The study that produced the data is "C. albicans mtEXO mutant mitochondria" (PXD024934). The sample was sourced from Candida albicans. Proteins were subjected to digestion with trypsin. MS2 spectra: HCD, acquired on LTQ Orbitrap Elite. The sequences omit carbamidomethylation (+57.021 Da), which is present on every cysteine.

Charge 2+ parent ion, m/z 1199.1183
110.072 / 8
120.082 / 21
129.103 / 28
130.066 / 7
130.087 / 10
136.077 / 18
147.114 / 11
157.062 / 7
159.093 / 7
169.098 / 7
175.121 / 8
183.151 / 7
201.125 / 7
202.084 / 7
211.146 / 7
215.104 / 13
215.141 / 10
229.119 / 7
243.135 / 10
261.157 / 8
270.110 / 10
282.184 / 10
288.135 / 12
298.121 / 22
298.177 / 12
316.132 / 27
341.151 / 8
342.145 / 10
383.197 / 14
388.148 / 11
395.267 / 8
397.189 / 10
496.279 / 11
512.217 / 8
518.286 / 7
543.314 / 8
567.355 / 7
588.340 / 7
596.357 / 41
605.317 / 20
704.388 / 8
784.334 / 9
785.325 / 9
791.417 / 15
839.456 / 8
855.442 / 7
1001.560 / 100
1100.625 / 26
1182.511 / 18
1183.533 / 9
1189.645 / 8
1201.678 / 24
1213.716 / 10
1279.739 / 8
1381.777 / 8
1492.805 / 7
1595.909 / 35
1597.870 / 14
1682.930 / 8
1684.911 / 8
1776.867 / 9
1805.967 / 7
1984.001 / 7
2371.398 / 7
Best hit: EWVDANSPGDLIVPLSVSLEEK - near certain, 99%
Mods: none
Molecular formula: C107H169N25O37
Calculated monoisotopic mass: 2396.2111 Da
Error: +4.6 ppm
From protein: Obg-like ATPase 1 (YBN5, A0A1D8PDE8)
Residues: 251-272
Species: Candida albicans
Neutral mass: 2396.222 Da
Annotation:
| m/z | ion |
|---|---|
| 147.114 | y1 |
| 518.286 | y4 |
| 605.317 | y5 |
| 704.388 | y6 |
| 791.417 | y7 |
| 1001.560 | y9 |
| 1100.625 | y10 |
| 1213.716 | y11 |
| 1595.909 | y15 |
| 1682.930 | y16 |
| 316.132 | b2 |
| 129.103 | y1-18 |
| 130.087 | y1-17 |
| 298.121 | b2-18 |
| 397.189 | b3-18 |
| 512.217 | b4-18 |
| 784.334 | b7-18 |
| 785.325 | b7-17 |
| 288.135 | a2 |
| 183.151 | internal PL-28 |
| 201.125 | internal LS |
| 202.084 | internal NS |
| 211.146 | internal PL |
| 215.104 | internal VD |
| 215.141 | internal LE-28 |
| 229.119 | internal DL |
| 243.135 | internal LE |
| 270.110 | internal PGD |
| 298.177 | internal PLS |
| 383.197 | internal PGDL |
| 388.148 | internal DANS |
| 496.279 | internal PGDLI |
| 159.093 | imm. W |